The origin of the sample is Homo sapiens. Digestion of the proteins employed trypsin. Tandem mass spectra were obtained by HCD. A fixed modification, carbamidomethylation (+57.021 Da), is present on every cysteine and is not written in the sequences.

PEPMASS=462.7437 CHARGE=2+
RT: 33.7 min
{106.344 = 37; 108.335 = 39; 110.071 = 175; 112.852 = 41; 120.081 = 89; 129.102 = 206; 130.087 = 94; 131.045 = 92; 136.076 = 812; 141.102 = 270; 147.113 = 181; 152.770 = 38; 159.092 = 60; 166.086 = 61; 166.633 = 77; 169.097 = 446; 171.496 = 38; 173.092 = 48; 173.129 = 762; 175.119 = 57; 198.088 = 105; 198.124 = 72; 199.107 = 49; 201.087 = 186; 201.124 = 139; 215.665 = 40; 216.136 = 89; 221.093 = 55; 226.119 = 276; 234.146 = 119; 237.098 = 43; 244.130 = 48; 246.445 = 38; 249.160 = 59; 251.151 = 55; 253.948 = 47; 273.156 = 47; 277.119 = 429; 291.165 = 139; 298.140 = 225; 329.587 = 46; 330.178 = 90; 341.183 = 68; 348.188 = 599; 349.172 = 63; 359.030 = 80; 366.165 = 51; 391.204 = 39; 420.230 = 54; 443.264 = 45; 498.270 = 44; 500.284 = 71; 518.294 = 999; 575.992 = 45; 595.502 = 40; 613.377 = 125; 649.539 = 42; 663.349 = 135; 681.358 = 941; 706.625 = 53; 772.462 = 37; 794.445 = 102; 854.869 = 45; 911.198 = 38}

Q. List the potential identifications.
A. [Carbamyl]-SLYGLGGSK
Chance of being right: 0.99

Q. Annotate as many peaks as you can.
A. 147.113 (y1); 234.146 (y2); 291.165 (y3); 348.188 (y4); 518.294 (y6); 681.358 (y7); 341.183 (y7²⁺); 794.445 (y8); 131.045 (b1); 244.130 (b2); 129.102 (y1-H2O); 130.087 (y1-NH3); 273.156 (y3-H2O); 330.178 (y4-H2O); 166.086 (y4-NH3²⁺); 443.264 (y5-H2O); 500.284 (y6-H2O); 663.349 (y7-H2O); 226.119 (b2-H2O); 216.136 (a2); 221.093 (internal-YG); 136.076 (imm(Y))